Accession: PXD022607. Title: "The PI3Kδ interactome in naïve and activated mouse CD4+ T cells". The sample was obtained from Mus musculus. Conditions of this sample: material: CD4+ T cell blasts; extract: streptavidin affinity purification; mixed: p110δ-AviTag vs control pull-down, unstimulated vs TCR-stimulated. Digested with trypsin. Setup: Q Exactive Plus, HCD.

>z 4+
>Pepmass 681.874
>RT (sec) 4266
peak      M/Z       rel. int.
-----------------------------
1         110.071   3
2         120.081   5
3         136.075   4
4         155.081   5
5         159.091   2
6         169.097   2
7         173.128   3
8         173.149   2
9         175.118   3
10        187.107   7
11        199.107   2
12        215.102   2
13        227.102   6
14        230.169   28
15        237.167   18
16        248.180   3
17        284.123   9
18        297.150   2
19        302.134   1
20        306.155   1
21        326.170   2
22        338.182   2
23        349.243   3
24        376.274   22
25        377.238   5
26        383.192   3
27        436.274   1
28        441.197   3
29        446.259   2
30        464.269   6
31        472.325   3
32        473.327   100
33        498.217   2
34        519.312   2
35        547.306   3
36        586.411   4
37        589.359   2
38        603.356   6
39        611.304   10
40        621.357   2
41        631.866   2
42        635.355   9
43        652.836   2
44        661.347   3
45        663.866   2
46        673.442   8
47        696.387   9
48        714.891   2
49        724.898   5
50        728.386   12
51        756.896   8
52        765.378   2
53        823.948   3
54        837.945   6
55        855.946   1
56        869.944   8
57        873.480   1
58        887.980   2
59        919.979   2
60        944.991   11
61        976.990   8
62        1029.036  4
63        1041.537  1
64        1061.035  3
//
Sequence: [+229.1629]-FSM[+15.9949]PGFK[+229.1629]GEGPEVDVSLPK[+229.1629] (confidence 0.99)
Mods: a TMT 6/10/11-plex tag on the N-terminus, oxidation on M3, a TMT 6/10/11-plex tag on K7 and a TMT 6/10/11-plex tag on K19
Molecular formula: C116[13C]12H201N24[15N]3O35S
Calculated monoisotopic mass: 2723.4813 Da
Backbone bonds with an ion: 14 of 18
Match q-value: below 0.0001
Observed mass: 2723.467 Da
Order taken from the database: P4-G5, F6-K7, P11-E12, V13-D14
Annotation:
- 120.081: F immonium
- 155.081: internal PG
- 169.097: internal VS-H2O
- 187.107: internal VS
- 199.107: internal PE-CO
- 215.102: internal VD
- 227.102: internal PE
- 230.169: intact tag
- 237.167: y2(2+)
- 284.123: internal EGP
- 302.134: internal DVS
- 326.170: internal PEV
- 349.243: a1
- 376.274: y1
- 377.238: b1
- 383.192: internal GPEV
- 436.274: a2
- 441.197: internal PEVD
- 446.259: b2-H2O
- 464.269: b2
- 473.327: y2
- 547.306: b3-CH4SO
- 586.411: y3
- 611.304: b3
- 635.355: b7(2+)
- 663.866: b8(2+)
- 673.442: y4
- 728.386: b9(2+)
- 756.896: b10(2+)
- 765.378: b5
- 869.944: b12(2+)
- 976.990: b14(2+)
- 1061.035: b16-H2O(2+)